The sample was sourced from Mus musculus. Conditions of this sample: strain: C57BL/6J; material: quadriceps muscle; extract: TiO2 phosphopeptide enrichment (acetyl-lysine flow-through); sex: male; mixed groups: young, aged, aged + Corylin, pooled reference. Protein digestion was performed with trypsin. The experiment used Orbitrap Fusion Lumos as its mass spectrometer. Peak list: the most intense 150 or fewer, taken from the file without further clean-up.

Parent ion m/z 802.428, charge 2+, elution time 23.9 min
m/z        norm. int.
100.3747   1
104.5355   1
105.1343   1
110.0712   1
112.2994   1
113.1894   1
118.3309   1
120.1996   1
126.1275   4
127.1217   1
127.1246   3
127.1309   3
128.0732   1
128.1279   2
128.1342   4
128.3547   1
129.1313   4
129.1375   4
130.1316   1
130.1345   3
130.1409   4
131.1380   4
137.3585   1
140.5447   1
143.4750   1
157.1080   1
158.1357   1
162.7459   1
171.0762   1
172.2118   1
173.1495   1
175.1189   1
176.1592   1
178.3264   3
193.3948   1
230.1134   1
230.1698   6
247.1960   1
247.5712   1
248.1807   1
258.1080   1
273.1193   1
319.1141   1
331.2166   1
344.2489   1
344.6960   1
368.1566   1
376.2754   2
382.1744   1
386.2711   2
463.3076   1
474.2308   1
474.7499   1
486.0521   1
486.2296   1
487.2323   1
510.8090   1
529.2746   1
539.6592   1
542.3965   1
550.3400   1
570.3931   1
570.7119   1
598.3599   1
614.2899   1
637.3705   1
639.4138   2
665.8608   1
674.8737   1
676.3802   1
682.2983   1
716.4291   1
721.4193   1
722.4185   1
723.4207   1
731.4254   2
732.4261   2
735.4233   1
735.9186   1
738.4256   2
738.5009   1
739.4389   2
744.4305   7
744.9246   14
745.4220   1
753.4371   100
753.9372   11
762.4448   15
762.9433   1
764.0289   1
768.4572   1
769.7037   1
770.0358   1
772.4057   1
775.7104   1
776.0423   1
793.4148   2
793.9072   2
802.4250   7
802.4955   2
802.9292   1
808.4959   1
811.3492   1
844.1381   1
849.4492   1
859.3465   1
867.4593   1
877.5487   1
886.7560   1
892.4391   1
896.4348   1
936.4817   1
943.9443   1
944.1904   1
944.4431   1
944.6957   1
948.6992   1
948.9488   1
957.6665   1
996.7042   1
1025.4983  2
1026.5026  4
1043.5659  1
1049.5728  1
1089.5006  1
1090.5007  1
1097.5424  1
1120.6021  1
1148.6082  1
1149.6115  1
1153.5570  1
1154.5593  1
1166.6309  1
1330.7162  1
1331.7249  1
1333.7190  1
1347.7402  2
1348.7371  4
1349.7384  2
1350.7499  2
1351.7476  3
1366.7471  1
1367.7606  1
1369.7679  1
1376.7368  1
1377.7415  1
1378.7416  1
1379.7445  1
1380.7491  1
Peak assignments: 376.2754: y(1) | 463.3076: y(2) | 550.3400: y(3) | 637.3705: y(4) | 738.4256: y(5) | 867.4593: y(6) | 386.2711: b(1) | 570.3931: b(3) | 849.4492: y(6)-H2O | 936.4817: y(7)-H3PO4 | 1049.5728: y(8)-H3PO4 | 1120.6021: y(9)-H3PO4 | 639.4138: b(4)-H3PO4 | 768.4572: b(5)-H3PO4 | 1043.5659: b(8)-H3PO4 | 542.3965: a(3) | 753.4371: parent-H3PO4(2+) | 793.4148: parent-H2O(2+) | 793.9072: parent-NH3(2+) | 802.4250: parent(2+) | 230.1698: cleaved tag | 126.1275: reporter | 127.1217: reporter | 127.1246: reporter | 127.1309: reporter | 128.1279: reporter | 128.1342: reporter | 129.1313: reporter | 129.1375: reporter | 130.1316: reporter | 130.1345: reporter | 130.1409: reporter | 131.1380: reporter | 753.9372: parent-H3PO4(2+) iso1 | 802.9292: parent(2+) iso1
Top candidate: [TMT6plex]-RALS[Phospho]ETSSSK[TMT6plex] [0.90]
Mods: a TMT 6/10/11-plex tag on the N-terminus, phosphorylation on S4 and a TMT 6/10/11-plex tag on K10 | Chemical formula: C58[13C]8H117N16[15N]2O25P | Monoisotopic mass: 1602.8384 Da | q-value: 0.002 | Protein: Potassium voltage-gated channel subfamily B member 1 (Kcnb1, Q03717) | Location: 493-502 | Taxon: Mus musculus | Neutral mass: 1602.841 Da | Order not fixed by the main ion series: A2-L3